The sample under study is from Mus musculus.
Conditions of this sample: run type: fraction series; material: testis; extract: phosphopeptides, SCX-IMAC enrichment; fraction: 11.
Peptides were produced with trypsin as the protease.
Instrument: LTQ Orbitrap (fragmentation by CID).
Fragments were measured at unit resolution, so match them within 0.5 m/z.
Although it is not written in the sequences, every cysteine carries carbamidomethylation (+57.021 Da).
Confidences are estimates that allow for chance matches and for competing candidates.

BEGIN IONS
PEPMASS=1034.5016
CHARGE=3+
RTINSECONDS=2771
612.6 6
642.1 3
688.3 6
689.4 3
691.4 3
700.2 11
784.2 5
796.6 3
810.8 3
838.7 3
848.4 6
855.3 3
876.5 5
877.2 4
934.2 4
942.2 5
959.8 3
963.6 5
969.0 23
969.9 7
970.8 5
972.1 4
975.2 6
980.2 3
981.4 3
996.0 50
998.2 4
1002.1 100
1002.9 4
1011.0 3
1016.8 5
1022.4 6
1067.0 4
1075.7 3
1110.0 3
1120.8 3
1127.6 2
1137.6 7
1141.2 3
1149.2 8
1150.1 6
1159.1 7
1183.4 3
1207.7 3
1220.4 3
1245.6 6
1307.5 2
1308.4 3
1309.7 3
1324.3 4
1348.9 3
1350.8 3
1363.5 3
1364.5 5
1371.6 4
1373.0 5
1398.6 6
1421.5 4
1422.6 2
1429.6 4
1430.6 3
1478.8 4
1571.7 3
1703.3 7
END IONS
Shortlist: {"LKLTRPESLVTCPAQGS(ph)LQSS(ph)PAMEIK": "leaning", "LKLTRPESLVTCPAQGSLQS(ph)S(ph)PAMEIK": "doubtful"}
Localization is not certain.
Source protein: Tcfl5 protein (Tcfl5, Q32NY8); Location: 463-489; Organism: Mus musculus
What each peak is under the best match: y6 (688.3) | y6 isotope (689.4) | b12++ (700.2) | y7 (855.3) | b16++ (876.5) | parent-H3PO4+++ (1002.1) | b10 (1137.6) | y10 (1183.4) | y22++ (1245.6) | b12 (1398.6)